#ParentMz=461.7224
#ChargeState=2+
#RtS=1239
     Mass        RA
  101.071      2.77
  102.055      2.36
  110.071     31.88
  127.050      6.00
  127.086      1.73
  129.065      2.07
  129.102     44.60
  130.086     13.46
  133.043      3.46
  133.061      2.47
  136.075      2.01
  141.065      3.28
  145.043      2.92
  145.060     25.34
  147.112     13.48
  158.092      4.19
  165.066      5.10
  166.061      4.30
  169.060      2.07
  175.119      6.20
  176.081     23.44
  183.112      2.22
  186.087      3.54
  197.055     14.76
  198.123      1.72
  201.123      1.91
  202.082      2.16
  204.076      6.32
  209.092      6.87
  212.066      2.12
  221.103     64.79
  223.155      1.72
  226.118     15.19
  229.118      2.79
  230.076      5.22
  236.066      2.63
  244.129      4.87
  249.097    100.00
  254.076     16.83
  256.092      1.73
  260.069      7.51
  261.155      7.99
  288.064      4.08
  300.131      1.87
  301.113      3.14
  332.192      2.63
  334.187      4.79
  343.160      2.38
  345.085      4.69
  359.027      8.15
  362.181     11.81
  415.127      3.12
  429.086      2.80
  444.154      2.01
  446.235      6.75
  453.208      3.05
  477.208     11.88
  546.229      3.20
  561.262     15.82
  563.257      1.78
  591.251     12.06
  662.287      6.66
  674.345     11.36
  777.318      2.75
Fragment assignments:
imm. Q: 101.071
imm. H: 110.071
y1-H2O: 129.102
y1-NH3: 130.086
y1: 147.112
int. NA-CO: 158.092
int. NA: 186.087
int. ID-CO: 201.123
int. DN-CO: 202.082
a2: 221.103
int. ID: 229.118
int. DN: 230.076
y2-NH3: 244.129
b2: 249.097
y2: 261.155
int. NAN: 300.131
int. DNA: 301.113
y3: 332.192
a3: 334.187
int. IDN: 343.160
b3: 362.181
y4: 446.235
precursor-NH3++: 453.208
b4: 477.208
y5: 561.262
a5: 563.257
b5: 591.251
b6: 662.287
y6: 674.345
Best candidate: (pyro)-QHIDNANK
Match confidence: confident, 99%
Alternatives: n/a
Elemental formula: C38H59N13O14
Calculated monoisotopic mass: 921.4304 Da
Share of listed intensity explained: 66%
Cleavages seen: 6 of 7
Measured neutral mass: 921.430 Da

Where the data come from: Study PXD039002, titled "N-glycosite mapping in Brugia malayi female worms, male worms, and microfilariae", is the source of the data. Sample: Brugia malayi. Recorded for this sample: material: microfilariae; time: microfilariae; treatment: PNGase F deglycosylation in 18O water; extract: total tryptic peptides (no enrichment). For digestion, trypsin was used. The peptide ions were fragmented by HCD; the mass spectrometer was Q Exactive.